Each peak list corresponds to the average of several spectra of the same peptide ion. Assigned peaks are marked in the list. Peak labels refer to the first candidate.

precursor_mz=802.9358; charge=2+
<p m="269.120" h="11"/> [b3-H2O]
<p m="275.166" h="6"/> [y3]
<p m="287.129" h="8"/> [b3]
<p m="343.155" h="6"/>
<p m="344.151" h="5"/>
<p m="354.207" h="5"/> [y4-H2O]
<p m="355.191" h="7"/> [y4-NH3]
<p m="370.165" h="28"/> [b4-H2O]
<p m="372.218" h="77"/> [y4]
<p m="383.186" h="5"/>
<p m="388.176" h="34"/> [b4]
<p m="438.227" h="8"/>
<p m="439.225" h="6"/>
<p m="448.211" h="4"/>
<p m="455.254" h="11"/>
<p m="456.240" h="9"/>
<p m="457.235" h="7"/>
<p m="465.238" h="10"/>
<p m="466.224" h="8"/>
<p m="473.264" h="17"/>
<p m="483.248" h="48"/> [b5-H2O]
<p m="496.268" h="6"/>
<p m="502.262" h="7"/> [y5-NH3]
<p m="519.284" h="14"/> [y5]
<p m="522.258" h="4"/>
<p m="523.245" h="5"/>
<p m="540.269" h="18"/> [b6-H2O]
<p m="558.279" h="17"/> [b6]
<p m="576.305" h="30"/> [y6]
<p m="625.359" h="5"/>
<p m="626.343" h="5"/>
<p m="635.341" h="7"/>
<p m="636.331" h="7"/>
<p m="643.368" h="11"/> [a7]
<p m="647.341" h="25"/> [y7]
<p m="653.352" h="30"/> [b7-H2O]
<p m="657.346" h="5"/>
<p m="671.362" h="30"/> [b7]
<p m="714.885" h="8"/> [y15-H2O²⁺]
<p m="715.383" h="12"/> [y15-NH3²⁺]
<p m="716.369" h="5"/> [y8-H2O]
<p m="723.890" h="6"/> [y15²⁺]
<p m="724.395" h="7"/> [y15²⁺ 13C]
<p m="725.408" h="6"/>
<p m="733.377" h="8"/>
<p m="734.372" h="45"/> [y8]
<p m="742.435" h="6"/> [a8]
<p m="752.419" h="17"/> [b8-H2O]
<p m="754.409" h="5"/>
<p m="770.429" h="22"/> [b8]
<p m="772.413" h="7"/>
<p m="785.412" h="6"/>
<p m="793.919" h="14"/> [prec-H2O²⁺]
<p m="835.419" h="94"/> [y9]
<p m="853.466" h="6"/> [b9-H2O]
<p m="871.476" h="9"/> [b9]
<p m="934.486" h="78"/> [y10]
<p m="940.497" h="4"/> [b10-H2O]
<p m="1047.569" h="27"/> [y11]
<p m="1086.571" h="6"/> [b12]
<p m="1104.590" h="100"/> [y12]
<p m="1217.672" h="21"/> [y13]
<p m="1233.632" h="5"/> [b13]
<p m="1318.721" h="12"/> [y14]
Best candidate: GTQTLGLVTSAGFPAGK (almost certain)
Modifications: none
Molecular formula: C71H117N19O23
Calculated mass: 1603.8570 Da
Intensity explained: 84%
Backbone bonds with an ion: 13 of 16
Order not fixed by the main ion series: G1-T2, A15-K17

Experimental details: In terms of species, the sample is from Zea mays. Fragmentation by CID.